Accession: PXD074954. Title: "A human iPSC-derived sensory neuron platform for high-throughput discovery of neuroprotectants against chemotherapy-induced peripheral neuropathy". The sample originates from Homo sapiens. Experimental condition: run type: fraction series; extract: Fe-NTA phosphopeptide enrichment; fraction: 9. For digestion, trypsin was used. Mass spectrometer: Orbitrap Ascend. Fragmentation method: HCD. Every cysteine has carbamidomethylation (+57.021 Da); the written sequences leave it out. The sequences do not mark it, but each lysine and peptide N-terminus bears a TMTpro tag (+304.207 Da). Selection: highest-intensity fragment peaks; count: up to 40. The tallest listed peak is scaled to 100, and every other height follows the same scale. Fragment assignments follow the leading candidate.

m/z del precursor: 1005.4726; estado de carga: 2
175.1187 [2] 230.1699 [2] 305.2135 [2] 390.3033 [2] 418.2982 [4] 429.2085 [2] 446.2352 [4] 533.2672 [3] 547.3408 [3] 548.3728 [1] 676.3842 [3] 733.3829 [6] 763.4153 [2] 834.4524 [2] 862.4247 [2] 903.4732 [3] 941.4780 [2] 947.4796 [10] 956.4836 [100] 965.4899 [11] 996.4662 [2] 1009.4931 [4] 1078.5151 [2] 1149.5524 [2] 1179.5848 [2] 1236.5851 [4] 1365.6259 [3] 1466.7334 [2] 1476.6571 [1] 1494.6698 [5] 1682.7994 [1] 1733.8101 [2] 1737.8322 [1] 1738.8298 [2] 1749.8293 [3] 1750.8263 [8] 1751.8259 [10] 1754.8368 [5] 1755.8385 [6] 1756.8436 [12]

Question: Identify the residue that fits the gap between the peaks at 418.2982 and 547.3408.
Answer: Gap: 129.0426 | Match: glutamate (E) | Residue mass: 129.0426

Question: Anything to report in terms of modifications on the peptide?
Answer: Yes. What should be reported: phosphorylation on S6.

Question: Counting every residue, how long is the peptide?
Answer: A total of 15 residues.

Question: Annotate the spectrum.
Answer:
ion	m/z
y1	175.1187
cleaved tag	305.2135
a1	390.3033
b1	418.2982
y4-NH3	429.2085
y4	446.2352
y5	533.2672
b2	547.3408
b3	676.3842
y7	733.3829
b4	763.4153
b5	834.4524
y8	862.4247
b6-H3PO4	903.4732
precursor-H3PO4²⁺	956.4836
precursor-H2O²⁺	996.4662
y9	1009.4931
y10-H3PO4	1078.5151
y11-H3PO4	1149.5524
b8-H3PO4	1179.5848
y12-H3PO4	1236.5851
y13-H3PO4	1365.6259
b11-H3PO4	1466.7334
y14-H3PO4	1494.6698

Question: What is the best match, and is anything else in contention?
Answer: LEESAS(+79.97)FESLSPSSR (confidence 0.99)

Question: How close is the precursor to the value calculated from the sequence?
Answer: Taking 1005.4730 as the calculated m/z, the error equals -0.4 ppm.

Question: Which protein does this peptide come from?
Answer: Adenomatous polyposis coli protein (APC, P25054), residues 2456 to 2470.

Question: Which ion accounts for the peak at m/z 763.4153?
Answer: Peak at m/z 763.4153, assigned b4: the first 4 residues (LEES), charge 1+.